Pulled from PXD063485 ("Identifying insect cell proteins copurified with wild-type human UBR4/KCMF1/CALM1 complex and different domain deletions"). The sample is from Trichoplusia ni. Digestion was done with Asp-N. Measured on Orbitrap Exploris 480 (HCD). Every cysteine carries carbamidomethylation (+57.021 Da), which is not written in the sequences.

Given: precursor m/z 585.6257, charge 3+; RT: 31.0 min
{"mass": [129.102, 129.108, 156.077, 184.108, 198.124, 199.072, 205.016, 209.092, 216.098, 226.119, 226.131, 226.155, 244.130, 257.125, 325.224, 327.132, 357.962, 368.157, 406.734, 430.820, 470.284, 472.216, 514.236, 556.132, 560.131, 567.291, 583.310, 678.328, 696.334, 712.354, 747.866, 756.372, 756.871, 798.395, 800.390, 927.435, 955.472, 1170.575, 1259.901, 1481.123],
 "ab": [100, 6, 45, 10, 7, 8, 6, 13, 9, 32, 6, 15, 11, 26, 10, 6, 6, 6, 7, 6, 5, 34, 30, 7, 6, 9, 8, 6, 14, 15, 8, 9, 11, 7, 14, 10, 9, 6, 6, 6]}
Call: DKPKVEEESQLSQTH
Reliability: 90%
Modified residues: none; Precursor mass error: +4.0 ppm; Share of listed intensity explained: 53%; Bond coverage: 6 of 14; Protein: Biorientation of chromosomes in cell division protein 1-like 1 isoform X1 (LOC113494958, A0A7E5VM79); Location: 195-209; Taxon: Trichoplusia ni
What each peak is:
m/z 156.077: y1
m/z 216.098: int(SQ)
m/z 226.119: b2-18
m/z 226.155: int(KP)
m/z 244.130: b2
m/z 257.125: y2
m/z 325.224: int(PKV)
m/z 368.157: y3-17
m/z 472.216: y4
m/z 567.291: y5-18
m/z 583.310: int(PKVEE)
m/z 696.334: y6-17
m/z 712.354: int(PKVEEE)
m/z 747.866: y13-17(2+)
m/z 756.372: y13(2+)
m/z 756.871: y13(2+) M+1
m/z 800.390: y7
m/z 955.472: b8
m/z 1170.575: b10